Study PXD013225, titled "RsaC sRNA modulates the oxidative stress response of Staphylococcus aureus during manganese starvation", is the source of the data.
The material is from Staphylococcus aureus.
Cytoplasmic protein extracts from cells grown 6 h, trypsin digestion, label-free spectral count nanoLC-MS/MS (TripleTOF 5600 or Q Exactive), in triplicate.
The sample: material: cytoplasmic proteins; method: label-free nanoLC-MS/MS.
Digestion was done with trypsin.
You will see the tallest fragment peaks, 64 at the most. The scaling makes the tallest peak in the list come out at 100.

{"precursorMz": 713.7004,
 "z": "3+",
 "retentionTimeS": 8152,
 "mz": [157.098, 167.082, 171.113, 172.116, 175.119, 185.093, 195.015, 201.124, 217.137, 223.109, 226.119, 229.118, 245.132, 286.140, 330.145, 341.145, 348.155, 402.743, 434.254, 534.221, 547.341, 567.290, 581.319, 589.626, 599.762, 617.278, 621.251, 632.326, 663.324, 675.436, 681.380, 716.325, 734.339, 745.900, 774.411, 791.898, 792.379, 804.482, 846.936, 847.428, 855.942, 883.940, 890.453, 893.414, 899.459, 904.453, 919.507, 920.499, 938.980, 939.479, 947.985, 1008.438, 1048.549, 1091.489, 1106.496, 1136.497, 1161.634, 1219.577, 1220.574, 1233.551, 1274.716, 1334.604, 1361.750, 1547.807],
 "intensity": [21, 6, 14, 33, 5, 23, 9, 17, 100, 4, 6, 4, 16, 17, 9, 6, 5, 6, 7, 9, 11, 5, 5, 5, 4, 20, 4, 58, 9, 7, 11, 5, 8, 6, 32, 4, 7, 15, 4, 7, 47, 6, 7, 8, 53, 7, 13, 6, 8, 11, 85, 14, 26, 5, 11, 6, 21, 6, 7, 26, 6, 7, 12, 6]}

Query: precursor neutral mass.
2138.079 Da, obtained as 3 × (m/z − 1.00728).

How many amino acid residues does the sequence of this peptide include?
The peptide is 18 residues long.

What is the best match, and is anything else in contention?
MIPSYGESLIEDEKLMRK (confidence 99%)

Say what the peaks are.
157.098 = internal-PS-CO, 167.082 = internal-PS-H2O, 185.093 = internal-PS, 201.124 = internal-SL, 217.137 = a2, 245.132 = b2, 330.145 = internal-PSY-H2O, 348.155 = internal-PSY, 402.743 = y6^2, 434.254 = y3, 534.221 = internal-PSYGE, 547.341 = y4, 581.319 = y9^2, 621.251 = internal-PSYGES, 632.326 = y16^3, 675.436 = y5, 681.380 = y11^2, 745.900 = y12^2, 774.411 = y13^2, 804.482 = y6, 846.936 = y14-H2O^2, 847.428 = y14-NH3^2, 855.942 = y14^2, 890.453 = y15-H2O^2, 899.459 = y15^2, 919.507 = y7, 938.980 = y16-H2O^2, 939.479 = y16-NH3^2, 947.985 = y16^2, 1048.549 = y8, 1161.634 = y9, 1274.716 = y10, 1361.750 = y11, 1547.807 = y13